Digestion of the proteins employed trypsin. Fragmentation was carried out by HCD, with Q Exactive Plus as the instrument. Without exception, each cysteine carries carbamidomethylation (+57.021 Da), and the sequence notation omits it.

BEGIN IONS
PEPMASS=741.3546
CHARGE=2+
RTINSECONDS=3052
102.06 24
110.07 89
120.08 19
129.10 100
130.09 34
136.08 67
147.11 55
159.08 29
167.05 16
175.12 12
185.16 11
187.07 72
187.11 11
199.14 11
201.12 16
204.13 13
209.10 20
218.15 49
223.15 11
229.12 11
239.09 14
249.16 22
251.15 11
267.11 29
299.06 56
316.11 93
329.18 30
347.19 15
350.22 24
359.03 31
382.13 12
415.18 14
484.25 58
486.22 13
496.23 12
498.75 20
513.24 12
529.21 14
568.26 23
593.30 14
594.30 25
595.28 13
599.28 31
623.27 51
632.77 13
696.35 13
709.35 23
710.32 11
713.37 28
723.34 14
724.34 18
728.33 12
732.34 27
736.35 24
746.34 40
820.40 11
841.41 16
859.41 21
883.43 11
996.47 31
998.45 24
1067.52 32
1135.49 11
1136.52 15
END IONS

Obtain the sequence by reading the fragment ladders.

Charge 2+ and m/z 741.3546 put the neutral mass of the precursor at 1480.695 Da.

y ladder (C-terminus first), start = water + proton (19.018):
y1 147.11: +128.09 = K
y2 218.15: +71.04 = A
y3 347.19: +129.04 = E
y4 484.25: +137.06 = H
y5 599.28: +115.03 = perhaps D
y6 746.34: +147.06 = F
y8 996.47: +250.13 = a gap that may be H + L/I (this step gives no order)
y9 1067.52: +71.05 = A
Going from the last y ion to the whole peptide (MH+): 414.18 = unidentified residues

b ions read from the N-terminal end; the starting point is a proton (1.007):
b 187.07: +186.06 = a gap that may be W, or A + D, or E + G (this step gives no order)
b 316.11: +129.04 = E
b 415.18: +99.07 = V
b 486.22: +71.04 = A
b 623.27: +137.05 = H
b 736.35: +113.08 = L/I
b 883.43: +147.08 = F
b 998.45: +115.02 = perhaps D
b 1135.49: +137.04 = H
End of the b ladder to MH+ - H2O: 328.20 = unidentified residues

Putting the steps together: [186.06]EVAHLF[115.02]HEAK. This is not a full sequence. Mass does not tell L from I, so L stands for either.

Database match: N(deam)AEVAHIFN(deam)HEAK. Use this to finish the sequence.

The gap of 186.06 is N(deam)A, calculated 186.064.
The gap of 115.02 is N(deam), calculated 115.027.
Its calculated mass is 1480.695 Da, and the precursor gives 1480.695.

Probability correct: 99%
Fragment annotation: immonium E 102.06, immonium H 110.07, immonium F 120.08, y_1-H2O+ 129.10, y_1-NH3+ 130.09, y_1+ 147.11, a_2+ 159.08, b_2+ 187.07, y_2-NH3+ 201.12, internal-AH 209.10, y_2+ 218.15, internal-HI-CO 223.15, internal-EV 229.12, internal-HI 251.15, internal-HE 267.11, b_3+ 316.11, y_3-H2O+ 329.18, y_3+ 347.19, internal-N(deam)HE 382.13, b_4+ 415.18, y_4+ 484.25, b_5+ 486.22, y_8++ 498.75, internal-HIFN(deam) 513.24, b_10++ 568.26, a_6+ 595.28, y_5+ 599.28, b_6+ 623.27, b_11++ 632.77, y_6-H2O+ 728.33, precursor-H2O++ 732.34, b_7+ 736.35, y_6+ 746.34, y_7-H2O+ 841.41, b_8+ 883.43, y_8+ 996.47, b_9+ 998.45, y_9+ 1067.52, b_10+ 1135.49